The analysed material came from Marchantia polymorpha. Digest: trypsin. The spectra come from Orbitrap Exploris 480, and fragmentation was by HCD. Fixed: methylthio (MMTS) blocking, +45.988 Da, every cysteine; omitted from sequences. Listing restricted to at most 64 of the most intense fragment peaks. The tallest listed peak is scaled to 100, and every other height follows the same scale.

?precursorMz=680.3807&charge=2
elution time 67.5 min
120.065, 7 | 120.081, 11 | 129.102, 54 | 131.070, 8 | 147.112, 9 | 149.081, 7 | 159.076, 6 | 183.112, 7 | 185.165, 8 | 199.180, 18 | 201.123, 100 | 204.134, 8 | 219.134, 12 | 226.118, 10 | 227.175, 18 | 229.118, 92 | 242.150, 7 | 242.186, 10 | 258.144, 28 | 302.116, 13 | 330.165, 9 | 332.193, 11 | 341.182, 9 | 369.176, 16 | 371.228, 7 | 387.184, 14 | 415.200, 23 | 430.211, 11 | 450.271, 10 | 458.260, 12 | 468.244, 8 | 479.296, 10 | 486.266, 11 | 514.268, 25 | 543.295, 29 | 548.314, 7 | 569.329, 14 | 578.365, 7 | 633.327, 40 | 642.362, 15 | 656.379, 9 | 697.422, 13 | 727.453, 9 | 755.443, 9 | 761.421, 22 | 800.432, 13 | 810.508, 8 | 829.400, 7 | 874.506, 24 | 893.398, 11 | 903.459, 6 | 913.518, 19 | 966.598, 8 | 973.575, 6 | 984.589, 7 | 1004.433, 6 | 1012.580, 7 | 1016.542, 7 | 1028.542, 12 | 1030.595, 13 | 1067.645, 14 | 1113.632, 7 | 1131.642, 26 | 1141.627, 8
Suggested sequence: VETGVIKPGM(ox)LVT
Confidence: moderate
Other candidates: VETGVIKP(ox)GMLVT - very low
Too few site-determining ions to place the modification firmly.
Protein match: Elongation factor 1-alpha (AXG93_4620s1140, A0A176VWX1)
Protein positions: 255-267
Species: Marchantia polymorpha
Peak assignments, assuming the first: {"a2": 201.123, "b2": 229.118, "y6": 633.327, "int TGV": 258.144, "y11": 1131.642, "int PGM(ox)LV": 514.268, "y8": 874.506, "int PGM(ox)L": 415.200, "y7": 761.421, "b4-H2O": 369.176, "b4": 387.184, "y11-CH4SO": 1067.645, "y6-CH4SO": 569.329, "y7-CH4SO": 697.422, "int PGM(ox)": 302.116, "y10": 1030.595, "y2": 219.134, "b10": 1028.542, "int KPGM(ox)": 430.211, "int IK": 242.186, "b3": 330.165, "y8-CH4SO": 810.508, "b5-H2O": 468.244, "b11": 1141.627, "y10-CH4SO": 966.598, "y10-H2O": 1012.580, "y11-H2O": 1113.632, "y1": 120.065, "int TGVI": 371.228, "int TG": 159.076, "y9": 973.575}